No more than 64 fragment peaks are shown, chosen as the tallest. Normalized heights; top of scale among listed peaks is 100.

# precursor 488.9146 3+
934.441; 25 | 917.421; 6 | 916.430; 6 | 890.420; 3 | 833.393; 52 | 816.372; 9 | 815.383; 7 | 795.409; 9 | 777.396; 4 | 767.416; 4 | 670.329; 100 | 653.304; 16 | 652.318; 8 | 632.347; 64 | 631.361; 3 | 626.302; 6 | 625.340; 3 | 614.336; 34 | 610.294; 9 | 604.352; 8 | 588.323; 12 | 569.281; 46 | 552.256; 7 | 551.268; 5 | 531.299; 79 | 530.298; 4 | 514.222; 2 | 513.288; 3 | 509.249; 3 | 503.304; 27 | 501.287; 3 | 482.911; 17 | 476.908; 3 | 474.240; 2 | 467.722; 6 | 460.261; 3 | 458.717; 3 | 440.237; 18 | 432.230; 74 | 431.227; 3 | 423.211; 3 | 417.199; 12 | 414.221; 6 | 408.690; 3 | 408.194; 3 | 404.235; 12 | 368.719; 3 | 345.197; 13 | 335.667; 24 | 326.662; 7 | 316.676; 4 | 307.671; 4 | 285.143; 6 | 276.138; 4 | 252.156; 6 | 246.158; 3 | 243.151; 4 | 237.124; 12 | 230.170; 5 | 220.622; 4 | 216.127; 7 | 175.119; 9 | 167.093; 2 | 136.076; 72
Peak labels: 175.119 y1 +R; 246.158 y2 +A; 440.237 y3 +H[Carbamidomethyl]; 220.622 y3 2+; 569.281 y4 +E; 285.143 y4 2+; 670.329 y5 +T; 335.667 y5 2+; 833.393 y6 +Y; 417.199 y6 2+; 934.441 y7 +T; 467.722 y7 2+; 345.197 b1 +[TMT6plex]-D; 432.230 b2 +S; 531.299 b3 +V; 632.347 b4 +T; 795.409 b5 +Y; 610.294 b8 2+ +TEH[Carbamidomethyl]; 423.211 y3-NH3; 551.268 y4-H2O; 552.256 y4-NH3; 276.138 y4-H2O 2+; 652.318 y5-H2O; 653.304 y5-NH3; 326.662 y5-H2O 2+; 815.383 y6-H2O; 816.372 y6-NH3; 408.194 y6-H2O 2+; 408.690 y6-NH3 2+; 916.430 y7-H2O; 917.421 y7-NH3; 458.717 y7-H2O 2+; 414.221 b2-H2O; 513.288 b3-H2O; 614.336 b4-H2O; 777.396 b5-H2O; 404.235 a2; 503.304 a3; 604.352 a4; 767.416 a5; 482.911 precursor-H2O 3+; 136.076 immonium Y; 230.170 intact tag
ID: [TMT6plex]-DSVTYTEH[Carbamidomethyl]AR (fairly confident, 90%)
Calculated monoisotopic mass: 1463.7208 Da
Matched intensity: 90%
Bond coverage: 9 of 9
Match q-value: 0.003
Neutral mass: 1463.722 Da
Order not fixed by the main ion series: none

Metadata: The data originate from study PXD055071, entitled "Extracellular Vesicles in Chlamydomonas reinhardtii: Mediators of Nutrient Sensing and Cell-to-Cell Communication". The sample was prepared from Chlamydomonas reinhardtii. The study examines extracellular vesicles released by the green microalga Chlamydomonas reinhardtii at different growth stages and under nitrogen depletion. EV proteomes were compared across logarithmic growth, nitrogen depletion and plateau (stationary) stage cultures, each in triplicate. Recorded for this sample: material: extracellular vesicles from culture medium. Digested with trypsin. Acquisition: HCD on Orbitrap Fusion.